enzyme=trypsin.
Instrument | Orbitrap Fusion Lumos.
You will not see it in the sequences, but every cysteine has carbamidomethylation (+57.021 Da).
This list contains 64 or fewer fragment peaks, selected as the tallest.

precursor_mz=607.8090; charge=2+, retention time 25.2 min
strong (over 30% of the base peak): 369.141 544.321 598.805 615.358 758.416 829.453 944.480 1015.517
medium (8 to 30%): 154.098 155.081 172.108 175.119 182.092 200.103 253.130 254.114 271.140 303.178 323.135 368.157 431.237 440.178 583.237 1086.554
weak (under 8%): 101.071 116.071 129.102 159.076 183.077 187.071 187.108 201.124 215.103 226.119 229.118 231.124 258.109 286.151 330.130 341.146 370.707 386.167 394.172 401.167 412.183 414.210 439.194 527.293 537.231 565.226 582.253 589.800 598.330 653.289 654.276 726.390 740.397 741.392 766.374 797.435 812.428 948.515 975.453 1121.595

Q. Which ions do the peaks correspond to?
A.
y1 175.12
y2 303.18
y3 431.24
y4 544.32
y5 615.36
y6 758.42
y7 829.45
y8 944.48
y9 1015.52
y10 1086.55
b2 200.10
b3 271.14
b4 386.17
y2-NH3 286.15
y3-NH3 414.21
y4-NH3 527.29
y5-NH3 598.33
y6-NH3 741.39
y6-H2O 2+ 370.71
y7-NH3 812.43
b2-H2O 182.09
b2-NH3 183.08
b3-H2O 253.13
b3-NH3 254.11
b4-H2O 368.16
b4-NH3 369.14
b5-H2O 439.19
b5-NH3 440.18
b6-H2O 582.25
b6-NH3 583.24
b7-H2O 653.29
b7-NH3 654.28
b8-H2O 766.37
a1 101.07
a2 172.11
parent-H2O 2+ 598.81
AD-CO internal 159.08
AD internal 187.07
AE[+14.0157]-CO internal 187.11
AE[+14.0157] internal 215.10
AAD internal 258.11
DAE[+14.0157] internal 330.13
ADAE[+14.0157] internal 401.17

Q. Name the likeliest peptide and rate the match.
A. QAADAE[+14.0157]ALQQR (prob. 0.90)

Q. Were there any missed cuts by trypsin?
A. No, none.

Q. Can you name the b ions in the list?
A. b2, b3 and b4.

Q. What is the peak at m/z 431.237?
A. m/z 431.237 is due to y3, that is, the last 3 residues (QQR), charge 1+.

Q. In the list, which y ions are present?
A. y1, y2, y3, y4, y5, y6, y7, y8, y9 and y10.